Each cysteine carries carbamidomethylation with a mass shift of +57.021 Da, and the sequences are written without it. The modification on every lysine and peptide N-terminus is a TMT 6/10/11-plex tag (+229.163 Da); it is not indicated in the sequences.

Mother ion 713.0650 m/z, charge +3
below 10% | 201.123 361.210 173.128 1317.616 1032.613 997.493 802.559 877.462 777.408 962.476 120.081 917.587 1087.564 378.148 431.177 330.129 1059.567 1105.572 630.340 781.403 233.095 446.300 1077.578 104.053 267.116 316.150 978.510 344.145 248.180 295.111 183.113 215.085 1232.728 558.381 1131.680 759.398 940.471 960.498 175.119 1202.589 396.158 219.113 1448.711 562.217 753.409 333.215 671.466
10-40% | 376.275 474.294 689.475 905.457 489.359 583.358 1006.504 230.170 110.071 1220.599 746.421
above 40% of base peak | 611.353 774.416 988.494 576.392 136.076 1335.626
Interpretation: MLHYMTVDDLLSLK - 99%
Chemical formula: C91[13C]8H163N19[15N]2O26S2; Calculated mass: 2136.1729 Da; Explained intensity: 94%; Backbone bonds with an ion: 13 of 13; Protein's organism: Homo sapiens; Residues the ladder does not order: none
Interpreted peaks: 104.053 -> immonium M | 110.071 -> immonium H | 136.076 -> immonium Y | 173.128 -> int(TV-CO) | 183.113 -> int(TV-H2O) | 201.123 -> int(TV) | 215.085 -> int(MT-H2O) | 230.170 -> intact tag | 233.095 -> int(MT) | 267.116 -> int(YM-CO) | 295.111 -> int(YM) | 316.150 -> int(TVD) | 330.129 -> int(VDD) | 333.215 -> a1 | 344.145 -> int(DDL) | 361.210 -> b1 | 376.275 -> y1 | 378.148 -> int(YMT-H2O) | 396.158 -> int(YMT) | 431.177 -> int(TVDD) | 446.300 -> a2 | 474.294 -> b2 | 489.359 -> y2 | 558.381 -> y3-H2O | 576.392 -> y3 | 583.358 -> a3 | 611.353 -> b3 | 671.466 -> y4-H2O | 689.475 -> y4 | 746.421 -> a4 | 774.416 -> b4 | 781.403 -> b11^2 | 802.559 -> y5 | 877.462 -> a5 | 905.457 -> b5 | 917.587 -> y6 | 978.510 -> a6 | 988.494 -> b6-H2O | 1006.504 -> b6 | 1032.613 -> y7 | 1077.578 -> a7 | 1087.564 -> b7-H2O | 1105.572 -> b7 | 1131.680 -> y8 | 1202.589 -> b8-H2O | 1220.599 -> b8 | 1232.728 -> y9 | 1317.616 -> b9-H2O | 1335.626 -> b9 | 1448.711 -> b10

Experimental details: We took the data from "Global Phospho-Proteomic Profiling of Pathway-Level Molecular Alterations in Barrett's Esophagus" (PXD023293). Sample: Homo sapiens. Recorded for this sample: material: esophageal biopsy; multiplexed: Barrett's esophagus, paired adjacent normal and non-Barrett's control biopsies. Proteins were subjected to digestion with trypsin. Spectra were acquired on Q Exactive HF-X. These are deconvoluted peaks, so an ion of higher charge, the precursor included, can appear at its 1+ m/z.